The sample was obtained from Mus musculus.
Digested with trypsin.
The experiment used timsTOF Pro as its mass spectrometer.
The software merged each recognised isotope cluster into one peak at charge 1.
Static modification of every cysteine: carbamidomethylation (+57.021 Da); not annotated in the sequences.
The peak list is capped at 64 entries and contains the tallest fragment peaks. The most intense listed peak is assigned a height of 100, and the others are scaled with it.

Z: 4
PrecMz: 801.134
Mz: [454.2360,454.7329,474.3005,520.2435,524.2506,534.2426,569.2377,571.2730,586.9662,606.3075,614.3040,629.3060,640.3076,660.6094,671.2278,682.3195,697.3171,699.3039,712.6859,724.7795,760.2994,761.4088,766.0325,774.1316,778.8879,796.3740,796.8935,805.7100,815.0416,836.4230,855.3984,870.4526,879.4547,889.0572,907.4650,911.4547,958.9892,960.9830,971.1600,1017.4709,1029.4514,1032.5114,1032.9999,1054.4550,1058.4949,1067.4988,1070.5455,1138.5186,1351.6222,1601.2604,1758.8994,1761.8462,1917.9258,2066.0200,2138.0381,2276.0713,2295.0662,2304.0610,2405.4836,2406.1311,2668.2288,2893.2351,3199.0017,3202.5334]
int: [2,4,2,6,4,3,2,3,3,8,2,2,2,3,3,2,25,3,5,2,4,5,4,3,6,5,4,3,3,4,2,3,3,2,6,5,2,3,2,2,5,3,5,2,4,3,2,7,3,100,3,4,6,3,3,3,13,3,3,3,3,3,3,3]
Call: RHTAACPLCAFCSLKLEQCHSEASVLR
Confidence: strong
Other candidates: none close
Elemental formula: C133H217N43O41S4 | Calculated mass: 3200.5100 Da | Bonds covered: 9 of 26 | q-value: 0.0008 | Species: Mus musculus | Order taken from the database: R1-C6, P7-L8, F11-L14, K15-Q18, S21-A23, S24-R27
Peak annotations:
ion	m/z
y4	474.3005
y7	761.4088
y9	1058.4949
y13++	778.8879
y17++	1032.5114
y19	2295.0662
b6	697.3171
b8	907.4650
b8++	454.2360
b9	1067.4988
b9++	534.2426
b10	1138.5186
b19	2304.0610
y15-NH3++	870.4526
a8	879.4547
parent-NH3++++	796.8935
parent++	1601.2604